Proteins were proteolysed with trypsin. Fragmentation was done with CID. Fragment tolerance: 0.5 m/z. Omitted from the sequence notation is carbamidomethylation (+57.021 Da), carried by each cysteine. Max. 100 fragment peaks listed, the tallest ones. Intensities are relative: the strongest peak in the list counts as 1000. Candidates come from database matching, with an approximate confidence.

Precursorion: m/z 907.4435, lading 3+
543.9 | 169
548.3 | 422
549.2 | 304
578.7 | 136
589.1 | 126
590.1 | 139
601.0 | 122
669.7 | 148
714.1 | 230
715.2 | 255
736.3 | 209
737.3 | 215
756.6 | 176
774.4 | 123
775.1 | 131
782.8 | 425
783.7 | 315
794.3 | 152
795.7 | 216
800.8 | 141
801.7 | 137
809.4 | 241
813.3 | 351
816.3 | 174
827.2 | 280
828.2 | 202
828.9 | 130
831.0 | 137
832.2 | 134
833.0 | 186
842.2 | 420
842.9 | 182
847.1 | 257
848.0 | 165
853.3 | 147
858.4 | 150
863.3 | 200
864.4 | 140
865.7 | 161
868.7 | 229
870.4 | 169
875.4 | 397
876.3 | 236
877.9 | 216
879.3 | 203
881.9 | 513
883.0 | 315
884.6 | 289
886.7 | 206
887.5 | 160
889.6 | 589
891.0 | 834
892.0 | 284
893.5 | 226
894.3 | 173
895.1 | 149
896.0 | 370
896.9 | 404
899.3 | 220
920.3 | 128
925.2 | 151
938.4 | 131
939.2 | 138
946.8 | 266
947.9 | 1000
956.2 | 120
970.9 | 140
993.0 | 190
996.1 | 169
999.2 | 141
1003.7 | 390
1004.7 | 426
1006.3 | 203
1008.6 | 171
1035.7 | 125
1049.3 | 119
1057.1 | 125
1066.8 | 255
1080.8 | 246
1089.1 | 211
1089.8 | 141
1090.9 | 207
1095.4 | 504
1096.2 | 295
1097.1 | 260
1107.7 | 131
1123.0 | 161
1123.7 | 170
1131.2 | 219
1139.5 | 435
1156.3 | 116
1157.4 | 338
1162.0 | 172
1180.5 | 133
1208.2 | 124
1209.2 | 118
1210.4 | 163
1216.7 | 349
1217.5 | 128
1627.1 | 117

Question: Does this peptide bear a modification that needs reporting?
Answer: Yes, as follows: cyclisation to pyroglutamate on the N-terminus.

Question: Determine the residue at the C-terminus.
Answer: That is arginine (R).

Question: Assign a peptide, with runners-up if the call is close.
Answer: (pyro)-QIAFTGLLSNKPEENPDFFNWNR
Estimated confidence: almost certain

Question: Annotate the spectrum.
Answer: y4+ = 589.1 | y5+ = 736.3 | y8+ = 1095.4 | y8++ = 548.3 | y12++ = 782.8 | y15++ = 947.9 | y16++ = 1003.7 | y18++ = 1089.1 | y19++ = 1139.5 | b5+ = 543.9 | b6+ = 601.0 | b7+ = 714.1 | b8+ = 827.2 | b11+ = 1156.3 | b11++ = 578.7 | b15++ = 813.3 | b18++ = 993.0 | b21++ = 1216.7 | y10++ or y16+++ = 669.7 | y8+ isotope = 1096.2

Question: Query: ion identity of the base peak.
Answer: That's y15++ at m/z 947.9, in other words the last 15 residues (SNKPEENPDFFNWNR), charge 2+.

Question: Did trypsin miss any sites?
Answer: Missed sites: 0.

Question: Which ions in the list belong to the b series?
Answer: b5, b6, b7, b8, b11, b15, b18 and b21.

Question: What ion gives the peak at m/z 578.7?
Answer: mz=578.7; ion=b11++; description=the first 11 residues (QIAFTGLLSNK), charge 2+